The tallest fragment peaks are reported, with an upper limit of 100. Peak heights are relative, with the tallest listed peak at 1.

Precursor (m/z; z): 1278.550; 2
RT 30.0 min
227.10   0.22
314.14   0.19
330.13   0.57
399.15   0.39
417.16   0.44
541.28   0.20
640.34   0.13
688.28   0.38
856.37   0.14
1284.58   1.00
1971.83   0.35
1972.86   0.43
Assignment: [+42.0106]-TDASPAPESASTDPSTDEDVHEQK
Match confidence: probable, 90%
PTMs: acetylation on the N-terminus | Chemical formula: C103H158N28O48 | Calculated mass: 2555.0783 Da | Bond coverage: 6 of 23 | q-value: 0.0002
Marked peaks: y11+ (1284.58); b3+ (330.13); b4+ (417.16); b4-H2O+ (399.15); y18+ (1971.83); internal PE (227.10); y4+ (541.28); internal PES (314.14); y5+ (640.34)

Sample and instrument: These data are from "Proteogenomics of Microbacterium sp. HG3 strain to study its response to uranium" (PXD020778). Derived from Microbacterium sp. The sample: strain: HG3. Proteolytic enzyme: trypsin. The data come from Q Exactive HF.